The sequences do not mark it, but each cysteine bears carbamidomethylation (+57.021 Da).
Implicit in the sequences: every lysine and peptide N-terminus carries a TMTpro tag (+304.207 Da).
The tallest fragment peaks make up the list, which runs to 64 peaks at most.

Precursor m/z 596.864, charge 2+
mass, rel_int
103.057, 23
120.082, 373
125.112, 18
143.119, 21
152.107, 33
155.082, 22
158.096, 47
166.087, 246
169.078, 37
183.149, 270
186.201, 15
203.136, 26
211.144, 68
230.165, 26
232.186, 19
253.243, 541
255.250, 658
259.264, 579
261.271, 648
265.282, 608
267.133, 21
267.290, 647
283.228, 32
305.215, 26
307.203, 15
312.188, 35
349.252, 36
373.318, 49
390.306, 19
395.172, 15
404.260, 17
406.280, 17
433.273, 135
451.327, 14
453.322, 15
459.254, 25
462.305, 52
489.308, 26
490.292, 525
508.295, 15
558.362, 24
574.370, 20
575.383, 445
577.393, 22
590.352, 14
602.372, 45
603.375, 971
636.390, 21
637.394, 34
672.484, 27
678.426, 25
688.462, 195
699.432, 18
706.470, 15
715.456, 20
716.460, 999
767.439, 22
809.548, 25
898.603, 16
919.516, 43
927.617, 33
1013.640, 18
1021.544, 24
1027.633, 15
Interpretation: QGLLPLTF
Confidence: 0.98
Elemental formula: C51[13C]7H94N10[15N]2O14
Matched intensity: 48%
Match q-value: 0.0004
Observed mass: 1191.713 Da
Annotated peaks: y1 166.09; y2 267.13; y5 590.35; b1 433.27; b2 490.29; b3 603.38; b4 716.46; y4-H2O 459.25; b4-NH3 699.43; a3 575.38; a4 688.46; int LP-CO 183.15; int LP 211.14; int PLT 312.19; imm. F 120.08; cleaved tag 305.22

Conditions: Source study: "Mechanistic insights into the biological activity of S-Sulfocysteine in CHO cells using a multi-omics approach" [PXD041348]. The biological source of the sample is Cricetulus griseus. Experimental condition: run type: fraction series; strain: CHO-K1 GS; material: cells; extract: tryptic peptides, high pH reversed-phase fraction; fraction: fraction 4. The digest was prepared with trypsin. The instrument was timsTOF Pro.